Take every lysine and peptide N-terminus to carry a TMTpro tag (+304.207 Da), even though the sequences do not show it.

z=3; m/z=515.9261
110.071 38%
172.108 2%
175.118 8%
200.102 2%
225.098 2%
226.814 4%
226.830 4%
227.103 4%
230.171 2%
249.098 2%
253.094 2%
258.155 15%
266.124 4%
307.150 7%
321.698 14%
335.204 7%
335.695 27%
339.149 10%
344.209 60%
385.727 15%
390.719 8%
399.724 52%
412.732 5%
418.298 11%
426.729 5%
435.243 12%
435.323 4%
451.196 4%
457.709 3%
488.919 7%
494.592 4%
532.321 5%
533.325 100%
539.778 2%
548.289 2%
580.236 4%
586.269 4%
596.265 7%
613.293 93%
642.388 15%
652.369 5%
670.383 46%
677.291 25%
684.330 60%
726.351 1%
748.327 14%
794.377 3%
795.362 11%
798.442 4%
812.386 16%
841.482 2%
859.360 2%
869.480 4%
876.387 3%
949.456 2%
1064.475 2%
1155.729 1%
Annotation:
175.12: y1 +R
451.20: y3 +EM[+15.9949]
580.24: y4 +E
677.29: y5 +P
339.15: y5^2
748.33: y6 +A
876.39: y7 +Q
418.30: b1 +L
533.33: b2 +D
670.38: b3 +H
335.70: b3^2
798.44: b4 +Q
399.72: b4^2
869.48: b5 +A
435.24: b5^2
548.29: b7^2 +PE
258.16: y2-CH4SO
613.29: y5-CH4SO
307.15: y5-CH4SO^2
684.33: y6-CH4SO
812.39: y7-CH4SO
859.36: y7-NH3
1064.48: y9-CH4SO
652.37: b3-H2O
390.72: b4-H2O^2
426.73: b5-NH3^2
539.78: b7-NH3^2
642.39: a3
841.48: a5
494.59: precursor-CH4SO^3
172.11: internal QA-CO
200.10: internal QA
225.10: internal DH-CO
227.10: internal PE
253.09: internal DH
266.12: internal HQ
110.07: immonium H
Sequences that fit:
  LDHQAPEEM[+15.9949]R 99%
Mods: oxidation on M9
Share of listed intensity explained: 79%
Bonds covered: 8 of 9
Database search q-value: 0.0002
Measured neutral mass: 1544.756 Da
Order not fixed by the main ion series: E8-M9

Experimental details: enzyme=trypsin. Instrument | Orbitrap Fusion Lumos.